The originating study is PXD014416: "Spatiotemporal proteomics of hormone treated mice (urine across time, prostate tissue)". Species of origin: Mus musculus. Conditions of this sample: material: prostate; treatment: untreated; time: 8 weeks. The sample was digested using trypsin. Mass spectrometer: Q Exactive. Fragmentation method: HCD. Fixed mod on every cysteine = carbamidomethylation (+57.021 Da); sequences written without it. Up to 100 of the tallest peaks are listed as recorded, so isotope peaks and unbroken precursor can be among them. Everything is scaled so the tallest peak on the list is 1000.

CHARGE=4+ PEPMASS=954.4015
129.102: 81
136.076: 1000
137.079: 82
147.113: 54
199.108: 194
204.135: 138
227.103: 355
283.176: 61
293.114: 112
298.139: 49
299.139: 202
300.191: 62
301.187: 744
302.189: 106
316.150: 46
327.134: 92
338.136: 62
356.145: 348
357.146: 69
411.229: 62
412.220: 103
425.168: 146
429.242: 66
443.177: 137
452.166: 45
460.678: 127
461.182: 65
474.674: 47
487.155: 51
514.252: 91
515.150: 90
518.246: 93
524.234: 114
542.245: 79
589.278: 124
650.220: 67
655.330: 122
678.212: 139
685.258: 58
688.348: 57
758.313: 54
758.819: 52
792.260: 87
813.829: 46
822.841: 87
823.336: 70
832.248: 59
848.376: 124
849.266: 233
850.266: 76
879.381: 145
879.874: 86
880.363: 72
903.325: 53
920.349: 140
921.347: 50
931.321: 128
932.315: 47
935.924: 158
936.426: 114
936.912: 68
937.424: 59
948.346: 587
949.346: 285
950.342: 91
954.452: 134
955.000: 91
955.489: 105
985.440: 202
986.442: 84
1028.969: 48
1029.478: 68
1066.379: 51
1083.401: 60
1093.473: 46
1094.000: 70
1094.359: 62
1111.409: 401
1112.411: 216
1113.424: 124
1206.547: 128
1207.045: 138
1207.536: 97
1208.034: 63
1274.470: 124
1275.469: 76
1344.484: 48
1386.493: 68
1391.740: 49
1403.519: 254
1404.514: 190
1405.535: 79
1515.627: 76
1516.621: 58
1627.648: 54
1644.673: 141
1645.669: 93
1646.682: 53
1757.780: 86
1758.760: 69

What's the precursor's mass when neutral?
3813.577 Da = 4 × (m/z − 1.00728).

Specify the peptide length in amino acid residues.
Residue count: 31.

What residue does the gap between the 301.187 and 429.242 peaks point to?
The separation is 128.055, consistent with glutamine (Q) at residue mass 128.059.

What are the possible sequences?
CGCHYNGVYYEPEESVLIENCQQHCVCQPGK [high]

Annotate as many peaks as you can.
129.102 y1-H2O, 136.076 immonium Y, 137.079 immonium Y M+1, 147.113 y1, 199.108 internal EP-CO, 204.135 y2, 227.103 internal EP, 283.176 y3-H2O, 293.114 internal YE, 298.139 internal ESV-H2O, 299.139 internal YY-CO, 300.191 internal SVL, 301.187 y3, 302.189 y3 M+1, 316.150 internal ESV, 327.134 internal YY, 338.136 internal EPE-H2O, 356.145 internal EPE, 357.146 internal EPE M+1, 412.220 y4-NH3, 429.242 y4, 443.177 internal PEES, 474.674 b8++, 487.155 a4, 515.150 b4, 542.245 internal PEESV, 589.278 y5, 650.220 a5, 655.330 internal PEESVL, 678.212 b5, 688.348 y6, 758.313 y12++, 758.819 y12++ M+1, 792.260 b6, 813.829 y13-H2O++, 822.841 y13++, 823.336 y13++ M+1, 832.248 b7-NH3, 848.376 y7, 849.266 b7, 850.266 b7 M+1, 879.381 y14++, 920.349 a8, 921.347 a8 M+1, 931.321 b8-NH3, 935.924 y15++, 936.426 y15++ M+1, 948.346 b8, 949.346 b8 M+1, 950.342 b8 M+2, 985.440 y8, 986.442 y8 M+1, 1028.969 y17++, 1029.478 y17++ M+1, 1111.409 b9, 1112.411 b9 M+1, 1206.547 y20++, 1207.045 y20++ M+1, 1207.536 y20++ M+2, 1208.034 y20++ M+3, 1274.470 b10, 1275.469 b10 M+1, 1386.493 b11-NH3, 1403.519 b11, 1404.514 b11 M+1, 1515.627 y12, 1516.621 y12 M+1, 1627.648 y13-NH3, 1644.673 y13, 1645.669 y13 M+1, 1646.682 y13 M+2

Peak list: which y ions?
y1, y2, y3, y4, y5, y6, y7, y8, y12, y13, y14, y15, y17 and y20.

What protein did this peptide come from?
Mucin-2 (Fcgbpl1, E9PVG8), residues 1164 to 1194.

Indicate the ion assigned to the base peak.
The signal at m/z 136.076 is annotated immonium Y: the immonium ion of tyrosine.